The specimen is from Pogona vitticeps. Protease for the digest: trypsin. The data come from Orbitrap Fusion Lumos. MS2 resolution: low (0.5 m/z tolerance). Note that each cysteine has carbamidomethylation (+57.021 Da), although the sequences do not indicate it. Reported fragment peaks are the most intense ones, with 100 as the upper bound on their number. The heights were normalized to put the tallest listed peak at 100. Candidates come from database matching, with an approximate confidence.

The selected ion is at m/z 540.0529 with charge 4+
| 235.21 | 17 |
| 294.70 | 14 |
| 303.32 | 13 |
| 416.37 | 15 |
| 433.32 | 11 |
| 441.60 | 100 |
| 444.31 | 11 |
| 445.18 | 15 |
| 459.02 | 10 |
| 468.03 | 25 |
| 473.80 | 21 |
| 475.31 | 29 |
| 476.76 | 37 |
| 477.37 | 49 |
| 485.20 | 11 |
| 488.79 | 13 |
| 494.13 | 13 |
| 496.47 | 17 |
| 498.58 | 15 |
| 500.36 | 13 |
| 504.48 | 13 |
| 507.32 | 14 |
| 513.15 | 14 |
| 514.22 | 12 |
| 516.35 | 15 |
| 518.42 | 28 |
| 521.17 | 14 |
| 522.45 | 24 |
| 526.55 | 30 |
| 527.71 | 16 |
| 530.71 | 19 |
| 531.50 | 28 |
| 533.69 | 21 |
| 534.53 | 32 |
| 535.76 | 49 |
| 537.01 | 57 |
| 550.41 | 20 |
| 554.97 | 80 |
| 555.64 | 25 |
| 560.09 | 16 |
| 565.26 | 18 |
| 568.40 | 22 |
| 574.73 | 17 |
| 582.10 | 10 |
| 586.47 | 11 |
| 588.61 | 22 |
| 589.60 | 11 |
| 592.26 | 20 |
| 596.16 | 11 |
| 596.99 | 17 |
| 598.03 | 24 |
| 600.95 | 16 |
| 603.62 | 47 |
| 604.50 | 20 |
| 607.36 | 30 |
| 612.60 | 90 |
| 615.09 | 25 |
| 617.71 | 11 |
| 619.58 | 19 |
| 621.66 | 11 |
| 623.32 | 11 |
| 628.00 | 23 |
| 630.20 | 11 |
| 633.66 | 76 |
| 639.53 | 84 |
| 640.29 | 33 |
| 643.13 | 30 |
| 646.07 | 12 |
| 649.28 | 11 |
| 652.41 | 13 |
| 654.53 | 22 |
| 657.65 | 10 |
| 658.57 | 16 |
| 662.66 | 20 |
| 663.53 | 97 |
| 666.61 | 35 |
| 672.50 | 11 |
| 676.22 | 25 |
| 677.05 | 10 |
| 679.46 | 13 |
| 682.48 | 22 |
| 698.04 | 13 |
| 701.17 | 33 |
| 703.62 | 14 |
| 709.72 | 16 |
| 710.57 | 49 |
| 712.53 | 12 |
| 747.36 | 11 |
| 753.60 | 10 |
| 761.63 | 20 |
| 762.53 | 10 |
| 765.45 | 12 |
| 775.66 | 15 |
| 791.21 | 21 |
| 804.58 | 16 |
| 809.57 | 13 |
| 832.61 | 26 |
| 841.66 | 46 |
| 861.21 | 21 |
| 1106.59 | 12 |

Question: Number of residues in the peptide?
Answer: Number of residues: 21.

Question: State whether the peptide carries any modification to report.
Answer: None to report.

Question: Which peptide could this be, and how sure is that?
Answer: LKPHTGQATDGVAPGSPVIRR, very high

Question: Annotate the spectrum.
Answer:
ion	m/z
y3	444.31
y9^2+	476.76
y10^2+	526.55
p-H2O^4+	535.76
y11^2+	554.97
b12^2+	603.62
y12^2+	612.60
y16^2+	791.21
y17^2+	841.66
b11	1106.59